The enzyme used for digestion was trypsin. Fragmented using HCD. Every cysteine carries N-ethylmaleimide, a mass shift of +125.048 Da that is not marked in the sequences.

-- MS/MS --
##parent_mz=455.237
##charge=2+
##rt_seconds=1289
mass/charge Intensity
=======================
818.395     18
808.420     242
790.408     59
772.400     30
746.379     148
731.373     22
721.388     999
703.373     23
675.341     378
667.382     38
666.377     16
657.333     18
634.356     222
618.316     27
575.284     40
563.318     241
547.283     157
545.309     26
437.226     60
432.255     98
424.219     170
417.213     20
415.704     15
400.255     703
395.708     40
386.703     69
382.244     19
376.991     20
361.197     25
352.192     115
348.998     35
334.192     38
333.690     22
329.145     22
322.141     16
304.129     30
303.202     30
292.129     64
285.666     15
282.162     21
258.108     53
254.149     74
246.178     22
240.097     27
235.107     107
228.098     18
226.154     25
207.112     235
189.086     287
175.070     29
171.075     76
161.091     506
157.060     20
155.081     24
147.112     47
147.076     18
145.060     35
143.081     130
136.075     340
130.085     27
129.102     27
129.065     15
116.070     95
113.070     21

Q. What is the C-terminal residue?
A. Lysine [K].

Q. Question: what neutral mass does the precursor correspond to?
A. Using (m/z − 1.00728) × 2, the mass is 908.459 Da.

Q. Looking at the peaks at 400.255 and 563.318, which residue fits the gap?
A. The residue mass of tyrosine (Y) is 163.063, which matches the gap of 163.063.

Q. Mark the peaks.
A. y1-H2O = 129.102, y1-NH3 = 130.085, imm(Y) = 136.075, internal SS-CO = 147.076, y1 = 147.112, internal PG = 155.081, internal SS-H2O = 157.060, a2 = 161.091, b2-H2O = 171.075, internal SS = 175.070, b2 = 189.086, y2 = 246.178, internal PGV = 254.149, b3-H2O = 258.108, y5^2 = 282.162, y3 = 303.202, internal SAY-H2O = 304.129, internal SAY = 322.141, b4-H2O = 329.145, y7-H2O^2 = 352.192, y7^2 = 361.197, y4-H2O = 382.244, y8-H2O^2 = 395.708, y4 = 400.255, internal YPGV = 417.213, y5 = 563.318, y6 = 634.356, y7-H2O = 703.373, y7 = 721.388, y8-H2O = 790.408, y8 = 808.420

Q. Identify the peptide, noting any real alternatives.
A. TSSAYPGVK - almost certain
Likely interfering peptide: YAGADGLSR (2+, m/z 455.22): b2 = 235.107, b3 = 292.129, y4 = 432.255, y5 = 547.283, y6 = 618.316, y7 = 675.341, y8 = 746.379